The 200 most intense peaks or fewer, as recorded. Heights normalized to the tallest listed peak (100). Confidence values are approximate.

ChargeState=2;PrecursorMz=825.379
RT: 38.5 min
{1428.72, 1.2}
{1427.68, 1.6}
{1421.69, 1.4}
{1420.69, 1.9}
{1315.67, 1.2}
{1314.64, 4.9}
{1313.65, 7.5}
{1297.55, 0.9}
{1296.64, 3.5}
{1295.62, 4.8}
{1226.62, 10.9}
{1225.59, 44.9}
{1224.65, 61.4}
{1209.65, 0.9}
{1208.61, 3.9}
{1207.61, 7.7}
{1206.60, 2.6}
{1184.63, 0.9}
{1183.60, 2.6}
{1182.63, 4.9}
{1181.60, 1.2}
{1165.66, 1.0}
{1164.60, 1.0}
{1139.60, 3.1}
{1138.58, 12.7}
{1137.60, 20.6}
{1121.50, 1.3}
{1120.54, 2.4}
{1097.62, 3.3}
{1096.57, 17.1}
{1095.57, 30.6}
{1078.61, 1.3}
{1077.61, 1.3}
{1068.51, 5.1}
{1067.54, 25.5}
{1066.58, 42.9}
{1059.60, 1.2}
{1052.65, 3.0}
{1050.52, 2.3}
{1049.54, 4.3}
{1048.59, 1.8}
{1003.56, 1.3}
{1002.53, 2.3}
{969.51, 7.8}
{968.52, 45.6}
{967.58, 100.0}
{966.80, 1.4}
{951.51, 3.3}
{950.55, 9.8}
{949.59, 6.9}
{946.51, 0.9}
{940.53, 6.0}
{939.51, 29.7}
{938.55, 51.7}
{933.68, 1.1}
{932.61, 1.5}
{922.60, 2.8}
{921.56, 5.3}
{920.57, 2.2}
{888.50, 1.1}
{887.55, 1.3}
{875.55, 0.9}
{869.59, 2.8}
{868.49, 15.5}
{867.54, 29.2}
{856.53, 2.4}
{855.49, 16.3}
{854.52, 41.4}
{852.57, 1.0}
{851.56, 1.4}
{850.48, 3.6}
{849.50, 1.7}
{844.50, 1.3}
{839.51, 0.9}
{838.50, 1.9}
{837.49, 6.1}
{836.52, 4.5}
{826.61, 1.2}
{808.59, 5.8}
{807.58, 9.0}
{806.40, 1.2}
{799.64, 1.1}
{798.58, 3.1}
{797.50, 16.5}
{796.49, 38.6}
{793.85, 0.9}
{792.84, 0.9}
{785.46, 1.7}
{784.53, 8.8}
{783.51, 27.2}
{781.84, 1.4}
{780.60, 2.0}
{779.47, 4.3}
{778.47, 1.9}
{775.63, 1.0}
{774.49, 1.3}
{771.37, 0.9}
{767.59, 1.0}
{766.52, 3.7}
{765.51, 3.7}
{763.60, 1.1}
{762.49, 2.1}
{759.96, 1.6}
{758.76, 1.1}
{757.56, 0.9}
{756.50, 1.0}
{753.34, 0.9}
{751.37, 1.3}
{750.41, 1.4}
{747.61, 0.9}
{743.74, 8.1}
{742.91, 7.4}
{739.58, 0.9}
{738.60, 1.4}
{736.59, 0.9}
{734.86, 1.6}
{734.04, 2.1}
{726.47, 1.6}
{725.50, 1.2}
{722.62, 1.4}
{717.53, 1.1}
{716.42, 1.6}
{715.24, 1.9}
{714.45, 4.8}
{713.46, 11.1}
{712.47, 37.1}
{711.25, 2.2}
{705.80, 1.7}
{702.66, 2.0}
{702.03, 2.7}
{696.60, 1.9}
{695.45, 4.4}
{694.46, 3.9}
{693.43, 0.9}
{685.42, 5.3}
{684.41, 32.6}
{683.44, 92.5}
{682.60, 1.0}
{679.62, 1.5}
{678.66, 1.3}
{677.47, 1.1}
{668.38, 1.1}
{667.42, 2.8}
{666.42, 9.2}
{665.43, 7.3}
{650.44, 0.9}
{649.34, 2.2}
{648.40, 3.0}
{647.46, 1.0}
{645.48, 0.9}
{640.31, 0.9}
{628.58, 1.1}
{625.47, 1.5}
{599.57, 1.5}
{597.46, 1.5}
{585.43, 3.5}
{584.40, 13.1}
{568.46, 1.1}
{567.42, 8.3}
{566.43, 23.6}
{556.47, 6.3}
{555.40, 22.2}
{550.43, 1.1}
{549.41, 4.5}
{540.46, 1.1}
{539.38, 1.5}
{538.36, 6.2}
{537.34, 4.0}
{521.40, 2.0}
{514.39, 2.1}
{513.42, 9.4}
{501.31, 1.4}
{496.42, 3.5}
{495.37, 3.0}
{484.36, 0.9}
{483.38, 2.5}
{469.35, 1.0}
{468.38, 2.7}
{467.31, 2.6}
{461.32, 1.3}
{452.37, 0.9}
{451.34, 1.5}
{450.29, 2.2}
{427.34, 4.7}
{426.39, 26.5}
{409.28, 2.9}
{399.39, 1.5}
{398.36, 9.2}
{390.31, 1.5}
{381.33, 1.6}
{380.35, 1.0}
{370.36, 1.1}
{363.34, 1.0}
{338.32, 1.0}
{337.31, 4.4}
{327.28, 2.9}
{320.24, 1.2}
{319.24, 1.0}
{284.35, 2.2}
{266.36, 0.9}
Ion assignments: 337.31: y3, 468.38: y4, 555.40: y5, 683.44: y6, 796.49: y7, 867.54: y8, 938.55: y9, 1066.58: y10, 1137.60: y11, 1224.65: y12, 327.28: b3, 426.39: b4, 513.42: b5, 584.40: b6, 712.47: b7, 783.51: b8, 854.52: b9, 967.58: b10, 1095.57: b11, 1182.63: b12, 1313.65: b13, 450.29: y4-H2O, 537.34: y5-H2O, 538.36: y5-NH3, 665.43: y6-H2O, 666.42: y6-NH3, 779.47: y7-NH3, 850.48: y8-NH3, 920.57: y9-H2O, 921.56: y9-NH3, 1049.54: y10-NH3, 1206.60: y12-H2O, 1207.61: y12-NH3, 409.28: b4-NH3, 495.37: b5-H2O, 496.42: b5-NH3, 566.43: b6-H2O, 694.46: b7-H2O, 695.45: b7-NH3, 765.51: b8-H2O, 766.52: b8-NH3, 836.52: b9-H2O, 837.49: b9-NH3, 949.59: b10-H2O, 950.55: b10-NH3, 398.36: a4, 427.34: b4 13C, 469.35: y4 13C, 514.39: b5 13C, 539.38: y5-NH3 13C, 585.43: b6 13C, 667.42: y6-NH3 13C, 684.41: y6 13C, 696.60: b7-NH3 13C, 713.46: b7 13C, 767.59: b8-NH3 13C, 780.60: y7-NH3 13C, 784.53: b8 13C, 797.50: y7 13C, 838.50: b9-NH3 13C, 851.56: y8-NH3 13C, 855.49: b9 13C, 868.49: y8 13C, 922.60: y9-NH3 13C, 939.51: y9 13C, 951.51: b10-NH3 13C, 968.52: b10 13C, 1050.52: y10-NH3 13C, 1067.54: y10 13C, 1096.57: b11 13C, 1138.58: y11 13C, 1183.60: b12 13C, 1208.61: y12-NH3 13C, 1225.59: y12 13C, 1314.64: b13 13C
Peptide matches:
1. DNPVSAQAAIQSMNGF (0.98)
Molecular formula: C69H108N20O25S
Calculated monoisotopic mass: 1648.7515 Da
Explained intensity: 82%
Protein's organism: Homo sapiens
Stretches of unproven order: D1-P3, N14-F16

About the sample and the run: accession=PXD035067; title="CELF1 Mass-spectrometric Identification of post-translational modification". The sample material stems from Homo sapiens. Sample conditions: strain: MCF-10A; material: cells, GFP-CELF1 immunoprecipitate gel band; genotype: overexpression of GFP-tagged wild-type CELF1; extract: chymotrypsin digest. The enzyme used for digestion was chymotrypsin. MS2 spectra: CID, acquired on Orbitrap Fusion Lumos. Fragment tolerance: 0.5 m/z.